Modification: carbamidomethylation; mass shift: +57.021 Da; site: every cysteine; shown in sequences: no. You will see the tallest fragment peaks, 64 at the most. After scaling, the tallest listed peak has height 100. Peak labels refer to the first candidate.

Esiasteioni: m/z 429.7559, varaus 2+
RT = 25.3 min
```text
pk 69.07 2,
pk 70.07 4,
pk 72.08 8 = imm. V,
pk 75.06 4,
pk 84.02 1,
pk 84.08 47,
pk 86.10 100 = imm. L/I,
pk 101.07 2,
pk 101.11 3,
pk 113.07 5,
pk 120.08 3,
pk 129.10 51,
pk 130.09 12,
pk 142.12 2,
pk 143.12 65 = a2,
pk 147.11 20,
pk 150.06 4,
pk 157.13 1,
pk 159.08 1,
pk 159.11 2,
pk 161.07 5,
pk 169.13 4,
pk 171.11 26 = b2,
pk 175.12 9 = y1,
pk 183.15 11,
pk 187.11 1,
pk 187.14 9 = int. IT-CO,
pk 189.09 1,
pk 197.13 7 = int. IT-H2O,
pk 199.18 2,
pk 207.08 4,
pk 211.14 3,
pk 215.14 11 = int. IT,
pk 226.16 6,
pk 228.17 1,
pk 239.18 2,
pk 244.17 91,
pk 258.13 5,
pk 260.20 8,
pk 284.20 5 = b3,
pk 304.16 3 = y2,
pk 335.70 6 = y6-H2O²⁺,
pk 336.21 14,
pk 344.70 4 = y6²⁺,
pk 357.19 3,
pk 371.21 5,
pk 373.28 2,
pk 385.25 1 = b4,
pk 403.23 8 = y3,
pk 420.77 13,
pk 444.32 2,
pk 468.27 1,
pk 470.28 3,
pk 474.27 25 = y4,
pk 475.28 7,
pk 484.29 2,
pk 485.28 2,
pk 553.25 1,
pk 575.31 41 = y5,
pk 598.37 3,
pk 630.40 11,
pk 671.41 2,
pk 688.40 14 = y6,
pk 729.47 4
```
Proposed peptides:
1. GIITAVER [99%]
PTMs: none | Molecular formula: C37H67N11O12 | Intensity explained: 47% | Backbone bonds with an ion: 6 of 7 | Protein match: Heat shock protein 60 (PSYICH_LOCUS5793, A0A9P0CME0) | Protein's organism: Psylliodes chrysocephalus | Neutral mass: 857.497 Da | Residues the ladder does not order: G1-I2
Further peaks fit a co-eluting peptide: KVWAIIK [z=2] - y1 = 147.11; b2 = 228.17; y2 = 260.20; y3 = 373.28; y4 = 444.32; b4 = 485.28; b5 = 598.37; y5 = 630.40; y6 = 729.47

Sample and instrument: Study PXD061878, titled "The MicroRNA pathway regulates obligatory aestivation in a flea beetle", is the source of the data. The origin of the sample is Psylliodes chrysocephalus. Recorded for this sample: material: whole body, adult females (pool of 4). The proteins had been digested by trypsin. Instrument = Q Exactive; fragmentation = HCD.